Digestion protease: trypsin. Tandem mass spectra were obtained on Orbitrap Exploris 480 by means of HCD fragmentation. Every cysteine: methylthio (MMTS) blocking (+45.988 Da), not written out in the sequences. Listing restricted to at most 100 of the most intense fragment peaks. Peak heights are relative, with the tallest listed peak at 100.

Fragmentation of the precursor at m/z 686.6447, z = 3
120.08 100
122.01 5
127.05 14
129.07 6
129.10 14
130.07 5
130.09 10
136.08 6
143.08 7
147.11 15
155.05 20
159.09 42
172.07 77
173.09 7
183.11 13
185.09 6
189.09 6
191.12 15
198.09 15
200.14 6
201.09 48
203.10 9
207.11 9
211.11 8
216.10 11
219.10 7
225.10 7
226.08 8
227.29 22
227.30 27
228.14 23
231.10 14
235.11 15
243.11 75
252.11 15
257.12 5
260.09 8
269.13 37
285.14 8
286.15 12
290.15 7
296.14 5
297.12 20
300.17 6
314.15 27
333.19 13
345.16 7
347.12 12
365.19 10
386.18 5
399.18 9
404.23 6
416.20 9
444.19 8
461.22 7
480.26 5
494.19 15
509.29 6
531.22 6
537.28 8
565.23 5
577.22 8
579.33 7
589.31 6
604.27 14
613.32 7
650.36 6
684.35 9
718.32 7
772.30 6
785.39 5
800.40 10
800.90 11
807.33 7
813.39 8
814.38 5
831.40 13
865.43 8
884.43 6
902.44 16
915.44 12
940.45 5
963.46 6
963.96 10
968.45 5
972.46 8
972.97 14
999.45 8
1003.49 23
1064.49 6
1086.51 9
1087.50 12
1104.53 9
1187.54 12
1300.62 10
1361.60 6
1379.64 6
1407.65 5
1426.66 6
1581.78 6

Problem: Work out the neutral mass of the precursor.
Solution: A neutral mass of 2056.912 Da follows from (m/z − 1.00728) × 3.

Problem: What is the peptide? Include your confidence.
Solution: GNAAFSSGDFTTAINHFTEA, 99%

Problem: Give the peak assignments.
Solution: 219.10 = y2 +EA, 604.27 = y5 +HFT, 718.32 = y6 +N, 831.40 = y7 +I, 902.44 = y8 +A, 1003.49 = y9 +T, 1104.53 = y10 +T, 172.07 = b2 +GN, 243.11 = b3 +A, 314.15 = b4 +A, 461.22 = b5 +F, 807.33 = b9, 201.09 = y2-H2O, 813.39 = y7-H2O, 814.38 = y7-NH3, 884.43 = y8-H2O, 155.05 = b2-NH3, 225.10 = b3-H2O, 226.08 = b3-NH3, 296.14 = b4-H2O, 297.12 = b4-NH3, 444.19 = b5-NH3, 531.22 = b6-NH3, 286.15 = a4, 143.08 = int. AA, 173.09 = int. TA, 185.09 = int. TT-H2O, 200.14 = int. IN-CO, 203.10 = int. TT, 207.11 = int. FS-CO, 228.14 = int. IN, 231.10 = int. TE, 235.11 = int. FS, 252.11 = int. NH, 257.12 = int. NAA, 260.09 = int. SGD, 285.14 = int. HF, 290.15 = int. AAF, 347.12 = int. SSGD, 365.19 = int. INH, 386.18 = int. HFT, 399.18 = int. NHF, 120.08 = immonium F

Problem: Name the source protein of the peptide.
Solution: Hsp70-Hsp90 organizing protein 1 (HOP1, Q9LNB6), residues 9 to 28; the same sequence is also encoded elsewhere (other genes: 3).

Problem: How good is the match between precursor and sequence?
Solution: A theoretical m/z of 686.6448 puts the error at -0.2 ppm.

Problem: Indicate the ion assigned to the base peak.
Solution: m/z 120.08 is assigned as immonium F, that is, the immonium ion of phenylalanine.

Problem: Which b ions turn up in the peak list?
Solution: b2, b3, b4, b5 and b9.